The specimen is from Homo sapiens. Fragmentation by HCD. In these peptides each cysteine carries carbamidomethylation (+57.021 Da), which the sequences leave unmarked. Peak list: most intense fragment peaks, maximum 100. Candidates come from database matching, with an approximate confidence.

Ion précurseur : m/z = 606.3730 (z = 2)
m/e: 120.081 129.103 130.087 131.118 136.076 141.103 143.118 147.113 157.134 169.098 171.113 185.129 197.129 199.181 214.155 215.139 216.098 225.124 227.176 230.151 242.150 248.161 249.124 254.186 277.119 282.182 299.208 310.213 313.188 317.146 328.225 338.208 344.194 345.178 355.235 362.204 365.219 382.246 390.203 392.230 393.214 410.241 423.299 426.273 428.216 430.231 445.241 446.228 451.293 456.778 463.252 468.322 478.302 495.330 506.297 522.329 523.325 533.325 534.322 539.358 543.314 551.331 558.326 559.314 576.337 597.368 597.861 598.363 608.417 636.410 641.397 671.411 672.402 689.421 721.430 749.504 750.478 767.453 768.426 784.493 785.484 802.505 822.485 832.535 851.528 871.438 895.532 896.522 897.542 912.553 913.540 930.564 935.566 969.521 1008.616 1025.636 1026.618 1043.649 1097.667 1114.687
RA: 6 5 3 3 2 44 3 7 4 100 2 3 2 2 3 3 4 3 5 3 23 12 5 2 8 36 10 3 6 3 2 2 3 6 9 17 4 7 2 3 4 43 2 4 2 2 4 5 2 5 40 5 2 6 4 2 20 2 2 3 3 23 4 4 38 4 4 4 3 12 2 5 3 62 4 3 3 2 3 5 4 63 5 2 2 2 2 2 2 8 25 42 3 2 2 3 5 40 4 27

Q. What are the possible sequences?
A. PALQILLTNTK (secure, 99%)

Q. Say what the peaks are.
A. 129.103 -> y(1)-18; 130.087 -> y(1)-17; 141.103 -> a(2); 147.113 -> y(1); 157.134 -> internal-AL-28; 169.098 -> b(2); 185.129 -> internal-AL; 197.129 -> internal-LT-18; 199.181 -> internal-IL-28; 214.155 -> internal-LQ-28; 215.139 -> internal-LT; 216.098 -> internal-TN; 227.176 -> internal-IL; 230.151 -> y(2)-18; 242.150 -> internal-LQ; 248.161 -> y(2); 254.186 -> a(3); 282.182 -> b(3); 310.213 -> internal-LLT-18; 313.188 -> internal-ALQ; 317.146 -> internal-TNT; 328.225 -> internal-LLT; 344.194 -> y(3)-18; 345.178 -> y(3)-17; 355.235 -> internal-LQI; 362.204 -> y(3); 382.246 -> a(4); 392.230 -> b(4)-18; 393.214 -> b(4)-17; 410.241 -> b(4); 426.273 -> internal-ALQI; 430.231 -> internal-LTNT; 445.241 -> y(4)-18; 446.228 -> y(4)-17; 456.778 -> y(8)-18^2; 463.252 -> y(4); 468.322 -> internal-LQIL; 495.330 -> a(5); 506.297 -> b(5)-17; 522.329 -> y(9)^2; 523.325 -> b(5); 558.326 -> y(5)-18; 559.314 -> y(5)-17; 576.337 -> y(5); 597.368 -> parent-18^2; 597.861 -> parent-17^2; 598.363 -> parent-17^2 13C; 608.417 -> a(6); 636.410 -> b(6); 671.411 -> y(6)-18; 689.421 -> y(6); 784.493 -> y(7)-18; 785.484 -> y(7)-17; 802.505 -> y(7); 832.535 -> b(8)-18; 912.553 -> y(8)-18; 913.540 -> y(8)-17; 930.564 -> y(8); 1025.636 -> y(9)-18; 1026.618 -> y(9)-17; 1043.649 -> y(9); 1097.667 -> y(10)-17; 1114.687 -> y(10)

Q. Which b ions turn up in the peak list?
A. b2, b3, b4, b5 and b6.